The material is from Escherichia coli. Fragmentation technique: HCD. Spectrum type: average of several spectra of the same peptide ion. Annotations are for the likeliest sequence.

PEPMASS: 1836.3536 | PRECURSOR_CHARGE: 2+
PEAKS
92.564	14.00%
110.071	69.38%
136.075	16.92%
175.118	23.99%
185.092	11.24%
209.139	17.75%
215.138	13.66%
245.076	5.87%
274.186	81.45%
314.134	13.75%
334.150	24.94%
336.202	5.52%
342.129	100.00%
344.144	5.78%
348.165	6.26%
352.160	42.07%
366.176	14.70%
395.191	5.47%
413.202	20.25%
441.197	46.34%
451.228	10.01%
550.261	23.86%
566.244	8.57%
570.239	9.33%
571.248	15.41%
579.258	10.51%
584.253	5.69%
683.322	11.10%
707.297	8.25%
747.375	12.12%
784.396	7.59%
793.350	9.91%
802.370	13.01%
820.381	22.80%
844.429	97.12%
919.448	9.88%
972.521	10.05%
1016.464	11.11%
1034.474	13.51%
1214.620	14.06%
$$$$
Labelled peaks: 110.071 (H immonium), 136.075 (Y immonium), 175.118 (y1), 215.138 (a2), 245.076 (int(DE)), 274.186 (y2), 336.202 (int(VHV)), 342.129 (int(PDE)), 344.144 (int(DEV)), 348.165 (int(EVH-18)), 352.160 (int(HVD)), 366.176 (int(EVH)), 441.197 (int(PDEV)), 451.228 (int(VHVD)), 566.244 (b5-18), 571.248 (int(PPFND)), 584.253 (b5), 683.322 (b6), 747.375 (y6), 802.370 (b7-18), 820.381 (b7), 844.429 (y7), 919.448 (b8), 972.521 (y8), 1016.464 (b9-18), 1034.474 (b9), 1214.620 (y10)
Suggested sequence: EIPDEVHVDPYLCTYYYEIN[Deamidated]NQKPPFNDVR
Chance of being right: 0.85
Other contenders: nothing close
Formula: C167H239N39O53S
Calculated monoisotopic mass: 3670.6926 Da
Share of listed intensity explained: 80%
Bonds covered: 11 of 29
Protein: Periplasmic oligopeptide-binding protein OppA (oppA, P23843)
Residues whose order the peaks leave open: E1-E5, P10-N20, N21-Q22, P25-D28